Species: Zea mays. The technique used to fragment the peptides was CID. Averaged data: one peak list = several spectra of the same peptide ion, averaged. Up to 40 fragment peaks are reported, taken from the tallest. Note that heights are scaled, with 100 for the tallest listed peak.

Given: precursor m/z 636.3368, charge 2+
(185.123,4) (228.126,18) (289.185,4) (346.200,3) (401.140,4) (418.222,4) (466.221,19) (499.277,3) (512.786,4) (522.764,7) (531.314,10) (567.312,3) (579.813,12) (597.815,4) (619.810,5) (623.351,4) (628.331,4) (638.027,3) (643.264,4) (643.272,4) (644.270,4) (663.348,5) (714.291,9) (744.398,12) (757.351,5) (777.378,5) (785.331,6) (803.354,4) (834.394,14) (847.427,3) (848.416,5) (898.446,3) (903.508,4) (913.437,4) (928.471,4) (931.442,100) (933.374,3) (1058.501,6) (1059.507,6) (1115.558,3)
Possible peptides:
1. GVALPGDMLEAAK | 99%
PTMs: none | Calculated monoisotopic mass: 1270.6591 Da | Residues whose order the peaks leave open: G1-V2, D7-M8, A11-K13
Peak assignments:
(185.123,4)[int(AL)] (228.126,18)[b3] (289.185,4)[y3] (346.200,3)[?] (401.140,4)[int(PGDM)] (418.222,4)[y4] (466.221,19)[y9(2+)] (499.277,3)[?] (512.786,4)[?] (522.764,7)[y10(2+)] (531.314,10)[y5] (567.312,3)[?] (579.813,12)[?] (597.815,4)[?] (619.810,5)[?] (623.351,4)[?] (628.331,4)[?] (638.027,3)[?] (643.264,4)[int(PGDMLE)] (643.272,4)[?] (644.270,4)[?] (663.348,5)[?] (714.291,9)[?] (744.398,12)[?] (757.351,5)[?] (777.378,5)[y7] (785.331,6)[?] (803.354,4)[?] (834.394,14)[y8] (847.427,3)[?] (848.416,5)[?] (898.446,3)[?] (903.508,4)[?] (913.437,4)[y9-H2O] (928.471,4)[?] (931.442,100)[y9] (933.374,3)[?] (1058.501,6)[?] (1059.507,6)[?] (1115.558,3)[y11]